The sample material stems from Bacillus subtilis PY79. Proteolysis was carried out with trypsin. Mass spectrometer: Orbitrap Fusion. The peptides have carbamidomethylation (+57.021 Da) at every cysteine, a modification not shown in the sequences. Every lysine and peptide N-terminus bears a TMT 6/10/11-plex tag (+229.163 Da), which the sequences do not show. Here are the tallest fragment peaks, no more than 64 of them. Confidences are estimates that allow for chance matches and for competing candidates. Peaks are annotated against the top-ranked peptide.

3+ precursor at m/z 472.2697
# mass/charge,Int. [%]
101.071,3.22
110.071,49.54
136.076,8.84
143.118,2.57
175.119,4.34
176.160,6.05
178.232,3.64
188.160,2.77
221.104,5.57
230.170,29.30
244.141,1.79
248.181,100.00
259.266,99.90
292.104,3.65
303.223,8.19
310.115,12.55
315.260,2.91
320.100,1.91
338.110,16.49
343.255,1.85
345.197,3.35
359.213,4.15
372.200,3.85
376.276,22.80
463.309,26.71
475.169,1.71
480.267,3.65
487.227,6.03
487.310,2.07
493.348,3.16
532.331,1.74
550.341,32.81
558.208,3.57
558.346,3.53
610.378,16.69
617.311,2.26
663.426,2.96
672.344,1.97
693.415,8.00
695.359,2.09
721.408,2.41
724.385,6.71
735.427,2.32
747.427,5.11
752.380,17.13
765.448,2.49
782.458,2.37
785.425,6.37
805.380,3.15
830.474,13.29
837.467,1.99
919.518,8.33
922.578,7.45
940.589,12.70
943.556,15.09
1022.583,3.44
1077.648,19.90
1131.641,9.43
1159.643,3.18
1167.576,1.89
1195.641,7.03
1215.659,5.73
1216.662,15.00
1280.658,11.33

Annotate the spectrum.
{"101.07": "immonium Q", "136.08": "immonium Y", "230.17": "cleaved tag", "376.28": "y1+", "463.31": "y2+", "480.27": "b2+", "532.33": "y3-H2O+", "550.34": "y3+", "663.43": "y4+", "695.36": "b4+", "724.39": "a5+", "752.38": "b5+"}

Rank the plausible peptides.
YSQSGISSK
Reliability: 0.99
Other candidates: -

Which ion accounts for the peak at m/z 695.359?
You are looking at b4+ at m/z 695.359, which corresponds to the first 4 residues (YSQS), charge 1+.